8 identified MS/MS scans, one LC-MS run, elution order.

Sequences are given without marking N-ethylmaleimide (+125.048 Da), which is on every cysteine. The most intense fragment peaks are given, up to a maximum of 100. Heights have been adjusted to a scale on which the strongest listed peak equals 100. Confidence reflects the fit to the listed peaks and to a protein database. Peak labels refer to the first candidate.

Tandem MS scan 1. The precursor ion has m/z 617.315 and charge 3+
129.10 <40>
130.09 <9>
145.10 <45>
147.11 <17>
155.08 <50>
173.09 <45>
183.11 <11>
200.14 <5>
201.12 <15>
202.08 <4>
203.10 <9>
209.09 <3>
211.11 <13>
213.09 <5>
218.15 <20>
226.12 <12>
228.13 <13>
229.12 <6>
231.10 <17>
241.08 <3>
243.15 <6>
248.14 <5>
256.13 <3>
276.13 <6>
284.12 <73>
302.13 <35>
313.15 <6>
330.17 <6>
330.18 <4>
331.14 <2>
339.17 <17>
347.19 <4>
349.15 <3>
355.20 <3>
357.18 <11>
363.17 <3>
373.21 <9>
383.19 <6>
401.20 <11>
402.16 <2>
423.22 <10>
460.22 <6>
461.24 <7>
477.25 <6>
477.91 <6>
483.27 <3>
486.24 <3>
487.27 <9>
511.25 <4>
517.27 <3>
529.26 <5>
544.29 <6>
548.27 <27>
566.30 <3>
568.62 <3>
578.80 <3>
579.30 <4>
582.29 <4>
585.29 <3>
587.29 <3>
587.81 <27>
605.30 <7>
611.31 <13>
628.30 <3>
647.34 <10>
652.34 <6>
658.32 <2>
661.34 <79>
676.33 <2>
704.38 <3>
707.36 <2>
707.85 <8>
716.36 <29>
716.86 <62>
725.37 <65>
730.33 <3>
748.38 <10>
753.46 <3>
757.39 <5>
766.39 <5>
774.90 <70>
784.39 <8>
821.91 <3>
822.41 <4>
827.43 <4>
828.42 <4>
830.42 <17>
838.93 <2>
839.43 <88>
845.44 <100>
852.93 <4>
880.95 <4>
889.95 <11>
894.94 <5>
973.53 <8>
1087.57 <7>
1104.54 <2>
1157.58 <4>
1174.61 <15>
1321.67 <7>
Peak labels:
147.11 y1+
218.15 y2+
347.19 y3+
461.24 y4+
548.27 y5+
647.34 y6+
748.38 y7+
845.44 y8+
423.22 y8++
973.53 y9+
487.27 y9++
1087.57 y10+
544.29 y10++
1174.61 y11+
587.81 y11++
1321.67 y12+
661.34 y12++
725.37 y13++
774.90 y14++
839.43 y15++
889.95 y16++
173.09 b2+
302.13 b3+
401.20 b4+
529.26 b5+
676.33 b6+
129.10 y1-H2O+
130.09 y1-NH3+
200.14 y2-H2O+
201.12 y2-NH3+
330.17 y3-NH3+
827.43 y8-H2O+
1157.58 y11-NH3+
578.80 y11-H2O++
579.30 y11-NH3++
652.34 y12-H2O++
716.36 y13-H2O++
716.86 y13-NH3++
766.39 y14-NH3++
830.42 y15-H2O++
880.95 y16-H2O++
155.08 b2-H2O+
284.12 b3-H2O+
383.19 b4-H2O+
511.25 b5-H2O+
658.32 b6-H2O+
145.10 a2+
373.21 a4+
611.31 p-H2O+++
202.08 int SN
203.10 int TE-CO
211.11 int EV-H2O
213.09 int TE-H2O
228.13 int VQ
229.12 int EV
231.10 int TE
243.15 int NK
248.14 int QF-CO
276.13 int QF
331.14 int FSN-H2O
339.17 int EVQ-H2O
349.15 int FSN
357.18 int EVQ
363.17 int QFS
402.16 int SNEA
477.25 int FSNK
628.30 int PTVSNE
Top hit: ATEVQFSNKPTVSNEAK (prob. 99%)
PTMs: none
Formula: C79H128N22O29
Observed mass: 1848.923 Da
Order not fixed by the main ion series: none

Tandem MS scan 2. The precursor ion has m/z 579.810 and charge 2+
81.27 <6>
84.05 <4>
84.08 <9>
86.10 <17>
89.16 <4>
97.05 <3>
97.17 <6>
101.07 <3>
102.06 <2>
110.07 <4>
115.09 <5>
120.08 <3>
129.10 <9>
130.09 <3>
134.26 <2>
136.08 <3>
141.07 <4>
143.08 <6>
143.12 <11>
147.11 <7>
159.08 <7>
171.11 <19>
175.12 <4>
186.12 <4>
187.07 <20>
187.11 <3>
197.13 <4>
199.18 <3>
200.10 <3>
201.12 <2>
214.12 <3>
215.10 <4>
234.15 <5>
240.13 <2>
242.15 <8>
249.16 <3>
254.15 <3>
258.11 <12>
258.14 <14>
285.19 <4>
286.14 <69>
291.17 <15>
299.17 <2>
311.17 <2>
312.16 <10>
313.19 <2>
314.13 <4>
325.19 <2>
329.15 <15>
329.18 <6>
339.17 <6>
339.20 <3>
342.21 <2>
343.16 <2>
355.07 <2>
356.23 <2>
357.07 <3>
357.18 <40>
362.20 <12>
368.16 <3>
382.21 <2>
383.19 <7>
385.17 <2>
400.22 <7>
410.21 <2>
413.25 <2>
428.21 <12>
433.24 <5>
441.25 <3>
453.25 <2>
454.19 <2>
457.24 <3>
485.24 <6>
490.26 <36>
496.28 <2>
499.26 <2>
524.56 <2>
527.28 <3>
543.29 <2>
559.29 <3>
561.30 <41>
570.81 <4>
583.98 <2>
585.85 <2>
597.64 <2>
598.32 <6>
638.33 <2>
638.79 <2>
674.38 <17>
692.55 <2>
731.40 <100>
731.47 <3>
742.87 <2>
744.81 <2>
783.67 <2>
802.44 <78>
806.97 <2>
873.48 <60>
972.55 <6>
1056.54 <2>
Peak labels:
147.11 y1+
234.15 y2+
291.17 y3+
362.20 y4+
433.24 y5+
490.26 y6+
561.30 y7+
674.38 y8+
731.40 y9+
802.44 y10+
873.48 y11+
972.55 y12+
187.07 b2+
286.14 b3+
357.18 b4+
428.21 b5+
485.24 b6+
598.32 b7+
129.10 y1-H2O+
130.09 y1-NH3+
543.29 y7-H2O+
329.18 y8-NH3++
339.17 b4-H2O+
410.21 b5-H2O+
159.08 a2+
258.14 a3+
400.22 a5+
457.24 a6+
570.81 p-H2O++
115.09 int AA-CO
143.08 int AA
143.12 int VA-CO
171.11 int VA
187.11 int DV-CO
200.10 int AAG
215.10 int DV
242.15 int VAA
299.17 int VAAG
313.19 int AAGL
84.08 immonium K-NH3
86.10 immonium L/I
Top hit: ADVAAGLAGAAGSK (prob. 99%)
PTMs: none
Formula: C48H83N15O18
Protein: Protein 4.1 homolog (cora, Q9V8R9)
Position in protein: 731-744
Observed mass: 1157.605 Da
Order not fixed by the main ion series: A1-D2

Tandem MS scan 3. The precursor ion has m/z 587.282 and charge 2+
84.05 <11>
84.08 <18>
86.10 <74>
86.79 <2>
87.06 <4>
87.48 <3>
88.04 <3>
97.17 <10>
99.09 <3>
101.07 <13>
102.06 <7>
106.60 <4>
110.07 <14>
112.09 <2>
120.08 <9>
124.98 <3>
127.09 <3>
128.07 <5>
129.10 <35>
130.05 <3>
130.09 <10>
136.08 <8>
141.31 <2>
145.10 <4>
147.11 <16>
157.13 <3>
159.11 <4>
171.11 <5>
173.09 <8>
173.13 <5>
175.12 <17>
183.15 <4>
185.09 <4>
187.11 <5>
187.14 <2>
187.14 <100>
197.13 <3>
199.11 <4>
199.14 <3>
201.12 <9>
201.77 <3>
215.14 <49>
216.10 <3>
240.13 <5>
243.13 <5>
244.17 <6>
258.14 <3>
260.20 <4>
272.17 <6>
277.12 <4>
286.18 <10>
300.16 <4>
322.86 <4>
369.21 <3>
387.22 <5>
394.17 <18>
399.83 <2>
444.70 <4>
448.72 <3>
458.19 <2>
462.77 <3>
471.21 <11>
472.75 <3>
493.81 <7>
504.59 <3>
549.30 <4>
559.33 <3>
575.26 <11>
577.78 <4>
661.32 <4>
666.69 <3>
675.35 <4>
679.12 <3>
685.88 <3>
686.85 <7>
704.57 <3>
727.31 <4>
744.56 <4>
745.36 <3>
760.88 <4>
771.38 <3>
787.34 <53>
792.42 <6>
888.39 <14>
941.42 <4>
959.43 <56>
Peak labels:
175.12 y1+
575.26 y4+
787.34 y6+
394.17 y6++
888.39 y7+
444.70 y7++
959.43 y8+
215.14 b2+
286.18 b3+
387.22 b4+
941.42 y8-H2O+
471.21 y8-H2O++
197.13 b2-H2O+
369.21 b4-H2O+
187.14 a2+
145.10 int AT-CO
171.11 int TP-CO
173.09 int AT
199.11 int TP
86.10 immonium L/I
88.04 immonium D
112.09 immonium R-NH3
Top hit: TIATPDACTR (prob. 99%)
PTMs: only the fixed ones
Formula: C48H80N14O18S
Observed mass: 1172.549 Da
Order not fixed by the main ion series: T1-I2, P5-D6, A7-T9

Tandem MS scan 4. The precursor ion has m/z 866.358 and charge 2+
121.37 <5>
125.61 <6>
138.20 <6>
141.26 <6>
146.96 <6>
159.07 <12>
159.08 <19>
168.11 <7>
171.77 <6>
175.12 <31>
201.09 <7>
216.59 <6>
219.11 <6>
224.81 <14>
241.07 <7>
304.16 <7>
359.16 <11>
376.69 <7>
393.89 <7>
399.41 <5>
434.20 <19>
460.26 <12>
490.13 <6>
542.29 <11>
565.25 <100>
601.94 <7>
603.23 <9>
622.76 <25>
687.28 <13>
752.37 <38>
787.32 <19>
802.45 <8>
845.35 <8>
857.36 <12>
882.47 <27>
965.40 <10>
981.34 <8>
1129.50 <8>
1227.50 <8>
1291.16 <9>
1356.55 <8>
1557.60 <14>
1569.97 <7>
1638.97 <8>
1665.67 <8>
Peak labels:
175.12 y1+
304.16 y2+
460.26 y3+
752.37 y5+
1129.50 y8+
565.25 y8++
622.76 y9++
687.28 y10++
787.32 y12++
159.08 b2+
359.16 b4+
603.23 b6+
1557.60 b13+
965.40 y7-NH3+
1227.50 y9-NH3+
857.36 p-H2O++
201.09 int AE
Top hit: SAAEEDFDDYERER (prob. 99%)
PTMs: none
Formula: C71H102N20O31
Protein: Secretory 16, isoform I (Sec16, X2JEM2)
Position in protein: 870-883
Observed mass: 1730.701 Da
Order not fixed by the main ion series: S1-A2, A3-E4, F7-D9, Y10-E11

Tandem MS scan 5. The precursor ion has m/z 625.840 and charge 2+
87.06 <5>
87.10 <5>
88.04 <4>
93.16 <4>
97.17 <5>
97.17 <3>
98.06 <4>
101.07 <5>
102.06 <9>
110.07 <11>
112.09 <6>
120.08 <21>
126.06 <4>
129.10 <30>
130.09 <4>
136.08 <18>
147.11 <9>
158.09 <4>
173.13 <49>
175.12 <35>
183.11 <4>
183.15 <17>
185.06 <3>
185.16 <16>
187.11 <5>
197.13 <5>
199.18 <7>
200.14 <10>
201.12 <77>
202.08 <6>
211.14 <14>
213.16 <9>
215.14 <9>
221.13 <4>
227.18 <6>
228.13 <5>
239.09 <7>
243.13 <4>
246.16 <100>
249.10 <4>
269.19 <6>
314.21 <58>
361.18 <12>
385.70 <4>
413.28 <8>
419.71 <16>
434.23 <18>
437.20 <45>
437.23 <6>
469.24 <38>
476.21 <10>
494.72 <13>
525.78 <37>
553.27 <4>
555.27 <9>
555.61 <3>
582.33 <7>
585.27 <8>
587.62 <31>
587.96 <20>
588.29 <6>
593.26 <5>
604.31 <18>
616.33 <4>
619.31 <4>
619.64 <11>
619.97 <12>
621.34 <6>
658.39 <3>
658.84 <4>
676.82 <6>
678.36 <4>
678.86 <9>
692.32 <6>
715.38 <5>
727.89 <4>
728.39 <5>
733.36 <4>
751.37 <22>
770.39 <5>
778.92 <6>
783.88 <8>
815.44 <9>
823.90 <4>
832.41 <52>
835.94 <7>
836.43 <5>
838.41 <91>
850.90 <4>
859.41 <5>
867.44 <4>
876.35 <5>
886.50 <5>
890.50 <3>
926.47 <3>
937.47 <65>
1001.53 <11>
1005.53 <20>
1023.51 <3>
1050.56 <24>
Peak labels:
175.12 y1+
246.16 y2+
361.18 y3+
476.21 y4+
604.31 y5+
751.37 y6+
838.41 y7+
419.71 y7++
937.47 y8+
469.24 y8++
1050.56 y9+
525.78 y9++
582.33 y10++
201.12 b2+
314.21 b3+
413.28 b4+
890.50 b8+
1005.53 b9+
158.09 y1-NH3+
183.11 b2-H2O+
173.13 a2+
185.16 int IV-CO
187.11 int VS
199.18 int LI-CO
213.16 int IV
227.18 int LI
88.04 immonium D
112.09 immonium R-NH3
120.08 immonium F
Top hit: SLIVSFKDDAR (prob. 99%)
PTMs: none
Formula: C55H91N15O18
Protein: Ankyrin repeat and LEM domain-containing protein 2 homolog (Ankle2, Q8MQX9)
Position in protein: 755-765
Observed mass: 1249.665 Da
Order not fixed by the main ion series: none

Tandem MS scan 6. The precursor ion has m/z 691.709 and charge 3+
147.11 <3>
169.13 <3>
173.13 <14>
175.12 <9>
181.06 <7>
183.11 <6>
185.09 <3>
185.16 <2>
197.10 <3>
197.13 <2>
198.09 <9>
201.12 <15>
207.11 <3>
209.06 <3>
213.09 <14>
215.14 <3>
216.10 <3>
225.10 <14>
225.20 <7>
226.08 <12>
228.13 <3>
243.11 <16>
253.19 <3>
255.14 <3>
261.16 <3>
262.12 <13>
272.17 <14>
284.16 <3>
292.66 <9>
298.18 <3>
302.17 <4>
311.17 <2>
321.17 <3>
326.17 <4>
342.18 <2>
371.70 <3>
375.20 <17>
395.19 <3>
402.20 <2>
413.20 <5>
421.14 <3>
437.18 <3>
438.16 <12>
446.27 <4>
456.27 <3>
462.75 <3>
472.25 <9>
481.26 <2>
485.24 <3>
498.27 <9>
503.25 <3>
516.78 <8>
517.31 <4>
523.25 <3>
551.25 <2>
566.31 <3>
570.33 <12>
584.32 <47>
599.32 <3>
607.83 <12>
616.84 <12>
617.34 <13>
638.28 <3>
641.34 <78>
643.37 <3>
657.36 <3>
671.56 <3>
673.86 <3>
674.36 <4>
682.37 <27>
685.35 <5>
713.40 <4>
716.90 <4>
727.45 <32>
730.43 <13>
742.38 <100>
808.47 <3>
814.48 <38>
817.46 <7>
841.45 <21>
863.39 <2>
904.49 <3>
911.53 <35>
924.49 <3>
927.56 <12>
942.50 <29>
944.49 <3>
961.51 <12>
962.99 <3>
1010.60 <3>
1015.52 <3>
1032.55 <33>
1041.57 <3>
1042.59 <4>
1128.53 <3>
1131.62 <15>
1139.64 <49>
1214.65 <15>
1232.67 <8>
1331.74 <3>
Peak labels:
175.12 y1+
272.17 y2+
584.32 y5+
292.66 y5++
641.34 y6+
321.17 y6++
742.38 y7+
371.70 y7++
841.45 y8+
942.50 y9+
1041.57 y10+
617.34 b5+
730.43 b6+
817.46 b7+
904.49 b8+
961.51 b9+
481.26 b9++
1032.55 b10+
516.78 b10++
1131.62 b11+
566.31 b11++
1232.67 b12+
616.84 b12++
1331.74 b13+
716.90 b14++
255.14 y2-NH3+
924.49 y9-H2O+
462.75 y9-H2O++
713.40 b6-NH3+
944.49 b9-NH3+
472.25 b9-H2O++
1015.52 b10-NH3+
1214.65 b12-H2O+
607.83 b12-H2O++
657.36 b13-H2O++
173.13 int LS-CO
183.11 int LS-H2O
185.09 int PS
198.09 int SQ-H2O
201.12 int LS
216.10 int SQ
228.13 int NL
262.12 int FN
284.16 int TVT-H2O
302.17 int TVT
342.18 int NNL
Top hit: KFNNLLSSGAVTVTGPSQPR (prob. 99%)
PTMs: none
Formula: C90H149N27O29
Protein: LD15904p (pzg, Q9VP57)
Position in protein: 12-31
Observed mass: 2072.105 Da
Order not fixed by the main ion series: K1-L5, P16-Q18

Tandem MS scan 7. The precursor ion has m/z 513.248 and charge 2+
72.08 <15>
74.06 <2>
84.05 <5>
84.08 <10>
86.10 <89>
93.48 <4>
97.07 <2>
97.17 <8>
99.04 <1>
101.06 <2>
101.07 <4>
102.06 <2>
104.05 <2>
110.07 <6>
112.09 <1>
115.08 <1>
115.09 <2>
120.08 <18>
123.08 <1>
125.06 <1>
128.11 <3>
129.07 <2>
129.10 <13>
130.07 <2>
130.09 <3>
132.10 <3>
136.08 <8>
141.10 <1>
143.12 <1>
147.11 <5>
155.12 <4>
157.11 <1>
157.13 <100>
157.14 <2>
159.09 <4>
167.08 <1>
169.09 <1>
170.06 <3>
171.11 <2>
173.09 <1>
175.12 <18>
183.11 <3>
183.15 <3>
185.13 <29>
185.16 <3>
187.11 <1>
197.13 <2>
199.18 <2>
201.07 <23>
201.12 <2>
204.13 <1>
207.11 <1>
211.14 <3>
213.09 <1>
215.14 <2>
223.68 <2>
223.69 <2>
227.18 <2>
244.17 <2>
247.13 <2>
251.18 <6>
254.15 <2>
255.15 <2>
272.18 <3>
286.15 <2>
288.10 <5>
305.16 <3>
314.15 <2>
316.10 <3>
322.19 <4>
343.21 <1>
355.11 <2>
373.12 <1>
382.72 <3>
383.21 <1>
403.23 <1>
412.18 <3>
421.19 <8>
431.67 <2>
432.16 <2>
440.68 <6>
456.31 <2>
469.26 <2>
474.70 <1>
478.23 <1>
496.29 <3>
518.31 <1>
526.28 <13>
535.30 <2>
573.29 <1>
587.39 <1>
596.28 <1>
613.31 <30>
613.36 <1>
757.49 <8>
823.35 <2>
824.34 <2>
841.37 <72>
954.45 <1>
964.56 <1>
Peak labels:
175.12 y1+
322.19 y2+
469.26 y3+
526.28 y4+
613.31 y5+
841.37 y6+
421.19 y6++
954.45 y7+
185.13 b2+
157.11 y1-H2O+
305.16 y2-NH3+
596.28 y5-NH3+
823.35 y6-H2O+
824.34 y6-NH3+
412.18 y6-H2O++
157.13 a2+
288.10 int CS-CO
316.10 int CS
355.11 int CSG-H2O
373.12 int CSG
86.10 immonium L/I
112.09 immonium R-NH3
120.08 immonium F
Top hit: AICSGFFR (prob. 99%)
PTMs: only the fixed ones
Formula: C47H68N12O12S
Protein: ATP-dependent RNA helicase DHX8 (pea, A1Z9L3)
Position in protein: 1127-1134
Observed mass: 1024.481 Da
Order not fixed by the main ion series: none

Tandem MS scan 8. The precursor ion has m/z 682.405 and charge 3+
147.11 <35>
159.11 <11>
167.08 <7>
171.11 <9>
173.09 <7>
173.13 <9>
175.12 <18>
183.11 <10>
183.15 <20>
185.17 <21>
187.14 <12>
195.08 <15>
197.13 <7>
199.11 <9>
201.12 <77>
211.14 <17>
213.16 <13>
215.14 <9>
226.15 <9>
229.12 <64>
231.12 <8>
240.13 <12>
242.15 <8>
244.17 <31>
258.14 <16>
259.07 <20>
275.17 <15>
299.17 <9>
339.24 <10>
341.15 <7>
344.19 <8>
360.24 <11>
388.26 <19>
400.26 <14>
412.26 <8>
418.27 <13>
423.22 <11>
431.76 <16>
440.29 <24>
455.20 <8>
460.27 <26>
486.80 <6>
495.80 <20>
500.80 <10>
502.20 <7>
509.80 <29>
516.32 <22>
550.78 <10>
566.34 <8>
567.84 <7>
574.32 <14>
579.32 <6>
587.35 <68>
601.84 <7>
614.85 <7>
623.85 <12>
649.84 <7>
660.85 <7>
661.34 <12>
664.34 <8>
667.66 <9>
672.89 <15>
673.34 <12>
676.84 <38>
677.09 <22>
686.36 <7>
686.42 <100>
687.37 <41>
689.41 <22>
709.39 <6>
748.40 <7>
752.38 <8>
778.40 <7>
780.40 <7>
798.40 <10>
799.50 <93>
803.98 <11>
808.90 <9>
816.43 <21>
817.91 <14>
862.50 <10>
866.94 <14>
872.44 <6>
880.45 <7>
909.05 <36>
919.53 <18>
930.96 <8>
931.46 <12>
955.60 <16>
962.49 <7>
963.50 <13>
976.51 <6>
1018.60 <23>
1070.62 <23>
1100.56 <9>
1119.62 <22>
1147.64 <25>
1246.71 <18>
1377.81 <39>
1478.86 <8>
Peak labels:
147.11 y1+
275.17 y2+
388.26 y3+
516.32 y4+
587.35 y5+
686.42 y6+
799.50 y7+
400.26 y7++
955.60 y9+
1070.62 y10+
1377.81 y13+
689.41 y13++
1478.86 y14+
803.98 y15++
909.05 y17++
229.12 b2+
862.50 b8+
431.76 b8++
1147.64 b11+
574.32 b11++
1246.71 b12+
623.85 b12++
258.14 y2-NH3+
614.85 b12-H2O++
201.12 a2+
171.11 int VA
183.15 int PI-CO
185.17 int VI-CO
199.11 int TP
211.14 int PI
213.16 int VI
242.15 int QI
299.17 int VAQ
339.24 int PIK
412.26 int IVAQ
423.22 int PPID
440.29 int PIKT
579.32 int PPIDGV
Top hit: VEPIKTPPIDGVIVAQIQK (prob. 99%)
PTMs: none
Formula: C94H161N23O27
Protein: Ectopic P granules protein 5 homolog (Epg5, Q9VE34)
Position in protein: 1384-1402
Observed mass: 2044.193 Da
Order not fixed by the main ion series: V1-E2, P3-I4

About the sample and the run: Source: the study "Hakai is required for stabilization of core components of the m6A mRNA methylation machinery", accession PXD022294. The material is from Drosophila melanogaster. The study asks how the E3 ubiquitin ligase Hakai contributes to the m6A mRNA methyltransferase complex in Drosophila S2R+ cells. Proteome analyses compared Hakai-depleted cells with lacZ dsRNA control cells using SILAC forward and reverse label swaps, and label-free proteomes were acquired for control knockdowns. Conditions of this sample: strain: S2R+; material: cells; genotype: control knockdown (lacZ dsRNA). The sample was digested using trypsin. Measured on Q Exactive Plus (HCD).